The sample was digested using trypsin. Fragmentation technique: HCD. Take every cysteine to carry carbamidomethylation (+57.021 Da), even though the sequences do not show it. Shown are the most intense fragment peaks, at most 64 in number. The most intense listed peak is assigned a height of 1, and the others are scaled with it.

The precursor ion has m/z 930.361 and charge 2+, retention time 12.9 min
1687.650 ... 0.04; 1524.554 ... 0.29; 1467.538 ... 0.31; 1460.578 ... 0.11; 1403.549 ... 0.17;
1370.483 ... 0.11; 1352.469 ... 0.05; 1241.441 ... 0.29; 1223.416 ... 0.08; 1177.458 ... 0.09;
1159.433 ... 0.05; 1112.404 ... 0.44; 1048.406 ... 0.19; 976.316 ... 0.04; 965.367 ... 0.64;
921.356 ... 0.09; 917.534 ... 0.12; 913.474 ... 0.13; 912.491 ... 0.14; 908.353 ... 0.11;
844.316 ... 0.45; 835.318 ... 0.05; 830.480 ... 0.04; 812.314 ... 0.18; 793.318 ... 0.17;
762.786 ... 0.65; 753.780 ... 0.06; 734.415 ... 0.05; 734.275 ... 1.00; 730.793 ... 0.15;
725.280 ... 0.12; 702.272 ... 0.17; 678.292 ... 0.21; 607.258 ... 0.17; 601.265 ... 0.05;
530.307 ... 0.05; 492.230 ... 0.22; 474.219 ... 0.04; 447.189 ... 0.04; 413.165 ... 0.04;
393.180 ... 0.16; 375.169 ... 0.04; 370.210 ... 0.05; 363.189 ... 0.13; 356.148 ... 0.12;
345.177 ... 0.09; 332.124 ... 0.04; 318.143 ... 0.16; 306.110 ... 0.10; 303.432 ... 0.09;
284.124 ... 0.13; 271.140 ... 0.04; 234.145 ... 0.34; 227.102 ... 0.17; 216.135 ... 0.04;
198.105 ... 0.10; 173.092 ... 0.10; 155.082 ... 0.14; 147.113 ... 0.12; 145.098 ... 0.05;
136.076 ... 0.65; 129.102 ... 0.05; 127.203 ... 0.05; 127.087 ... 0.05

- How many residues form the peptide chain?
  The peptide has 17 residues.

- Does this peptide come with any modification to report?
  Yes, the peptide carries oxidation on M8.

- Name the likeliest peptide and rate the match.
  ATYGPEEM[+15.9949]GDDADEESK, 99%

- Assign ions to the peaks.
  [(129.102, "y1-H2O"), (136.076, "immonium Y"), (145.098, "a2"), (147.113, "y1"), (155.082, "b2-H2O"), (173.092, "b2"), (216.135, "y2-H2O"), (227.102, "internal PE"), (234.145, "y2"), (284.124, "internal GPE"), (318.143, "b3-H2O"), (345.177, "y3-H2O"), (356.148, "internal PEE"), (363.189, "y3"), (375.169, "b4-H2O"), (393.180, "b4"), (413.165, "internal GPEE"), (447.189, "internal YGPE"), (474.219, "y4-H2O"), (492.230, "y4"), (601.265, "b6-H2O"), (607.258, "y5"), (678.292, "y6"), (702.272, "y13-CH4SO^2"), (725.280, "y13-H2O^2"), (734.275, "y13^2"), (753.780, "y14-H2O^2"), (762.786, "y14^2"), (793.318, "y7"), (812.314, "y15-CH4SO^2"), (835.318, "y15-H2O^2"), (844.316, "y15^2"), (908.353, "y8"), (921.356, "prec-H2O^2"), (965.367, "y9"), (1048.406, "y10-CH4SO"), (1112.404, "y10"), (1241.441, "y11"), (1352.469, "y12-H2O"), (1370.483, "y12"), (1403.549, "y13-CH4SO"), (1467.538, "y13"), (1524.554, "y14"), (1687.650, "y15")]

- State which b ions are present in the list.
  b2 and b4.

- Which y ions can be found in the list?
  y1, y2, y3, y4, y5, y6, y7, y8, y9, y10, y11, y12, y13, y14 and y15.

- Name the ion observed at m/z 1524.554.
  The signal at m/z 1524.554 is annotated y14: the last 14 residues (GPEEMGDDADEESK), charge 1+.

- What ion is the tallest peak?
  At m/z 734.275: y13^2, corresponding to the last 13 residues (PEEMGDDADEESK), charge 2+.